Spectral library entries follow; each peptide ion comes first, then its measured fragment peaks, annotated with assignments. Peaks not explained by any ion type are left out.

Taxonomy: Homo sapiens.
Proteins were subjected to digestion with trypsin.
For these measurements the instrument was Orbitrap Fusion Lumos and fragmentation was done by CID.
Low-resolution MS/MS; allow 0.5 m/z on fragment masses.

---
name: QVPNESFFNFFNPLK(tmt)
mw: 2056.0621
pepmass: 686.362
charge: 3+
mz_array: [293.7, 350.8, 376.2, 489.3, 555.2, 568.3, 586.4, 587.4, 628.5, 670.5, 700.5, 701.5, 736.5, 802.4, 915.4, 1210.6]
intensity_array: [138, 316, 318, 144, 145, 189, 999, 510, 330, 580, 443, 197, 229, 270, 242, 131]
assignment: ["y3 2+", "y4 2+", "y1", "y2", "y7 2+", "b5", "y3", "y3 iso1", "y8 2+", "b11-H2O 2+", "y4", "y4 iso1", "b12 2+ or y10-H2O 2+", "b7", "y13 2+", "b10"]
Match probability: 0.99

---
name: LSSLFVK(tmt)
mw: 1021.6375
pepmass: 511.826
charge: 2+
mz_array: [270.1, 373.2, 376.2, 377.2, 383.2, 401.2, 475.2, 476.2, 503.0, 520.3, 530.2, 531.1, 548.3, 622.4, 623.5, 629.3, 647.3, 648.3, 735.5]
intensity_array: [64, 55, 886, 129, 164, 102, 999, 113, 417, 90, 203, 69, 310, 618, 127, 153, 301, 69, 52]
assignment: ["b3-H2O", "a4", "y1", "y1 iso1", "b4-H2O", "b4", "y2", "y2 iso1", "precursor-H2O 2+", "a5", "b5-H2O", "b5-H2O iso1", "b5", "y3", "y3 iso1", "b6-H2O", "b6", "b6 iso1", "y4"]
Match probability: 0.99

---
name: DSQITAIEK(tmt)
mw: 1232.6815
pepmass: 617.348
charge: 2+
mz_array: [331.1, 376.2, 377.2, 444.2, 487.3, 505.3, 506.3, 516.3, 527.3, 545.3, 598.3, 608.5, 689.5, 690.4, 711.3, 729.3, 730.3, 790.5, 791.5, 840.4, 858.4, 859.4, 903.6]
intensity_array: [107, 526, 68, 228, 51, 999, 107, 59, 102, 154, 368, 291, 239, 56, 104, 678, 163, 450, 112, 57, 299, 59, 85]
assignment: ["b3", "y1", "y1 iso1", "b4", "y2-H2O", "y2", "y2 iso1", "y7 2+", "b5-H2O", "b5", "b6-H2O", "precursor-H2O 2+", "y4", "y4 iso1", "b7-H2O", "b7", "b7 iso1", "y5", "y5 iso1", "b8-H2O", "b8", "b8 iso1", "y6"]
Match probability: 0.99

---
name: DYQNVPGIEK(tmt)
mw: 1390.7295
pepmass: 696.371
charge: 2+
mz_array: [376.2, 505.2, 521.2, 557.2, 592.3, 603.2, 604.3, 620.2, 621.2, 638.9, 675.4, 676.5, 687.4, 772.4, 773.5, 887.4, 985.5]
intensity_array: [31, 87, 36, 33, 44, 106, 37, 739, 109, 20, 38, 20, 40, 999, 144, 77, 31]
assignment: ["y1", "y2", "b4", "y8 2+", "a5", "b5-NH3", "b5-NH3 iso1", "b5", "b5 iso1", "y9 2+", "y4", "y4 iso1", "precursor-H2O 2+", "y5", "y5 iso1", "b8", "y7"]
Match probability: 0.99